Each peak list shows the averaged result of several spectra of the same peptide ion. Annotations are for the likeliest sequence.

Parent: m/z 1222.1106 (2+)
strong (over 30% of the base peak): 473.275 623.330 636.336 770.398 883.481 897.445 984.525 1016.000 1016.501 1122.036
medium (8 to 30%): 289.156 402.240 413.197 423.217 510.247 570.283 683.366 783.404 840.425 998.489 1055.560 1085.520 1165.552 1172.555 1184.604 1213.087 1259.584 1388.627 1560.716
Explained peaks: y2+ +NR = 289.156, y3+ +I = 402.240, y4+ +A = 473.275, y5+ +Y = 636.336, y6+ +F = 783.404, y7+ +G = 840.425, y8+ +G = 897.445, y9+ +T = 998.489, y10+ +S = 1085.520, y11+ +S = 1172.555, y12+ +S = 1259.584, y13+ +E = 1388.627, y15+ +TA = 1560.716, y19++ = 1016.000, y21++ +PD = 1122.036, y22++ +S = 1165.552, b4+ = 413.197, b5+ +P = 510.247, b6+ +I = 623.330, b7+ +F = 770.398, b8+ +L = 883.481, b9+ +T = 984.525, b10+ +A = 1055.560, b11+ +E = 1184.604, precursor-H2O++ = 1213.087, internal PDPI = 423.217, internal PDPIF = 570.283, internal PDPIFL = 683.366, y19++ isotope = 1016.501
Candidate: ISPDPIFLTAESSSTGGFYAINR, probability 0.99
Modified residues: none
Monoisotopic mass: 2442.2067 Da
Explained intensity: 100%
Bond coverage: 20 of 22
Order not fixed by the main ion series: P3-D4, N22-R23

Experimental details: The sample analysed here came from Zea mays. Peptide fragmentation: CID.